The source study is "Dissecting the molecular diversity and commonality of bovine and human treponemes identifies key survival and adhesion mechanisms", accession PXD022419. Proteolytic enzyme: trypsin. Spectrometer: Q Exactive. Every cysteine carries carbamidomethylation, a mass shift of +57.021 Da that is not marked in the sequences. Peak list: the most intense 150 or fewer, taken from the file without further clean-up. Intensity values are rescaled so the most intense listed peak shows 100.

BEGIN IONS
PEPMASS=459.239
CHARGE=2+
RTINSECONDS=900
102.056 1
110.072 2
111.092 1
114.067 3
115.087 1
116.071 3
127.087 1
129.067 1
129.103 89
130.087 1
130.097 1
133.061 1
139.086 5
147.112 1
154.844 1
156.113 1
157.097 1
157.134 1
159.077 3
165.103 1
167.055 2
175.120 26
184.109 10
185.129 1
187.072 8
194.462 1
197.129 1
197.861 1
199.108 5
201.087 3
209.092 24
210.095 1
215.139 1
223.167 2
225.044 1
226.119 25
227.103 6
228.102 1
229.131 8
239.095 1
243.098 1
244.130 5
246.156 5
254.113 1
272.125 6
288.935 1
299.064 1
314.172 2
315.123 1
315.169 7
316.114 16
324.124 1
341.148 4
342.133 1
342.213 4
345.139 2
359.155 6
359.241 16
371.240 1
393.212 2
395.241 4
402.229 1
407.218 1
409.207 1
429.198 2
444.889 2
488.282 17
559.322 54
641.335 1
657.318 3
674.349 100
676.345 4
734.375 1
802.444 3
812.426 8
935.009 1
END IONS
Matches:
#1 DKDAEIAR [0.99]
Modifications: none
Chemical formula: C37H64N12O15
Explained intensity: 62%
Bonds covered: 7 of 7
Explained peaks: 102.056 immonium E, 157.134 int. IA-CO, 159.077 int. DA-CO, 175.120 y1, 185.129 int. IA, 187.072 int. DA, 201.087 int. AE, 226.119 b2-H2O, 227.103 b2-NH3, 229.131 y2-NH3, 244.130 b2, 246.156 y2, 314.172 int. AEI, 315.169 int. KDA, 316.114 int. DAE, 341.148 b3-H2O, 342.133 b3-NH3, 342.213 y3-NH3, 359.155 b3, 359.241 y3, 393.212 y7-NH3^2+, 429.198 int. DAEI, 488.282 y4, 559.322 y5, 657.318 y6-NH3, 674.349 y6, 802.444 y7